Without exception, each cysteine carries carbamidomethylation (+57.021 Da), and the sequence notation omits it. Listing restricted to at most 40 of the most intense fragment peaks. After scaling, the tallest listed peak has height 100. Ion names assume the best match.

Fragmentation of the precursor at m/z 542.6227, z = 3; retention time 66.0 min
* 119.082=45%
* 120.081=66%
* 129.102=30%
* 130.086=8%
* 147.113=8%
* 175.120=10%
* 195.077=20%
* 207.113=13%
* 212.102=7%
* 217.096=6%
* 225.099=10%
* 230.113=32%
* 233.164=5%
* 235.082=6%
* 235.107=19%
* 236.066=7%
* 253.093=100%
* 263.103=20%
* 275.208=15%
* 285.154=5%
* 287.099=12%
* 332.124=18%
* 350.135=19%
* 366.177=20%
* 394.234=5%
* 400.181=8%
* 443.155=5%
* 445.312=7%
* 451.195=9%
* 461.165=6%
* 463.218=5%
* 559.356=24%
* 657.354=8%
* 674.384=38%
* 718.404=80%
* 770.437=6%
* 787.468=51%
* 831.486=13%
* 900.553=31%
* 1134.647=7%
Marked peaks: imm F = 120.081, y1-18 = 129.102, y1-17 = 130.086, y1 = 147.113, b2-18 = 212.102, b2 = 230.113, y2 = 275.208, internal NGL = 285.154, internal DNG = 287.099, internal FDS-18 = 332.124, internal FDS = 350.135, y7(2+) = 394.234, internal LDNG = 400.181, y4 = 445.312, internal DSFL = 463.218, y5 = 559.356, y6-17 = 657.354, y6 = 674.384, y7-17 = 770.437, y7 = 787.468, y8 = 900.553, y10 = 1134.647
Assignment: TQFDSFLLDNGLKK
Probability correct: 99%
Mods: none; Molecular formula: C74H116N18O23; Theoretical neutral mass: 1624.8461 Da; Precursor neutral mass: 1624.846 Da; Order taken from the database: T1-Q2, F3-D4, S5-F6, G11-L12

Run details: organism=Dreissena polymorpha. Digest: trypsin. The instrument used was Q Exactive HF.